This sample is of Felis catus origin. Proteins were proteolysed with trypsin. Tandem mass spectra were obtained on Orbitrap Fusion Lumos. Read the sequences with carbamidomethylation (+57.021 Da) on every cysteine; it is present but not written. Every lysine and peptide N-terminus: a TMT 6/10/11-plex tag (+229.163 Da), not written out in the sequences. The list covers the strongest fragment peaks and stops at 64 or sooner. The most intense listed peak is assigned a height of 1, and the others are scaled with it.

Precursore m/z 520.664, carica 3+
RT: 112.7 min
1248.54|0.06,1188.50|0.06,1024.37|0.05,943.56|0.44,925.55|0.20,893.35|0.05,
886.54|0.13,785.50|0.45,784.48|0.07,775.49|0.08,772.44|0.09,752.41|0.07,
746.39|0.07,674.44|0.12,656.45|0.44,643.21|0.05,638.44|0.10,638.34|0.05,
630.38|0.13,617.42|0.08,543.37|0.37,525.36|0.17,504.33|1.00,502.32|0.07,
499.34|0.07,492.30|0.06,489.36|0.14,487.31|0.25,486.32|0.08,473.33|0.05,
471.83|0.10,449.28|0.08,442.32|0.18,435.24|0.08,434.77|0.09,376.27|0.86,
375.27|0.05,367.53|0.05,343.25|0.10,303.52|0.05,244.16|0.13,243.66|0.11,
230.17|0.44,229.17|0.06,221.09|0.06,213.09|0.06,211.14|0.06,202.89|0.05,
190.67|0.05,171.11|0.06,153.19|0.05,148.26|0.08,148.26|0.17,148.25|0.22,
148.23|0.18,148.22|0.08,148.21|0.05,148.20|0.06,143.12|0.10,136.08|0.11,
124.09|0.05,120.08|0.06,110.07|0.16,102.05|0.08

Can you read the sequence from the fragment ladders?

The precursor, m/z 520.664 with charge state 3+, has neutral mass 1558.970 Da.

Here is the y series, read from the C-terminus and starting from water plus a proton (19.018):
y1 376.27: +357.25 = K(+229.16)
y2 504.33: +128.06 = Q
y3 617.42: +113.09 = L/I
y4 674.44: +57.02 = G
y5 775.49: +101.05 = T
Going from the last y ion to the whole peptide (MH+): 784.49 = a gap of unknown composition

Reading from the N-terminal end, the b series starts at a proton (1.007):
b1 343.25: +342.24 = L/I with the terminal +229.16
b2 442.32: +99.07 = V
b3 543.37: +101.05 = T
b4 656.45: +113.08 = L/I
b5 785.50: +129.05 = E
b6 886.54: +101.04 = T
b7 943.56: +57.02 = G
What remains between the final b ion and the whole peptide (MH+, less water)? 598.41 = a gap of unknown composition

The matched sequence, LVTLETGIQK, has a theoretical mass of 1558.970 Da. The mass differences alone cannot distinguish L from I.

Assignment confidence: almost certain
Interpreted peaks: {"376.27": "y1", "504.33": "y2", "617.42": "y3", "674.44": "y4", "775.49": "y5", "343.25": "b1", "442.32": "b2", "543.37": "b3", "656.45": "b4", "785.50": "b5", "886.54": "b6", "943.56": "b7", "486.32": "y2-H2O", "487.31": "y2-NH3", "244.16": "y2-NH3^2+", "525.36": "b3-H2O", "638.44": "b4-H2O", "925.55": "b7-H2O", "143.12": "int GI-CO", "171.11": "int GI", "102.05": "imm. E", "230.17": "cleaved tag"}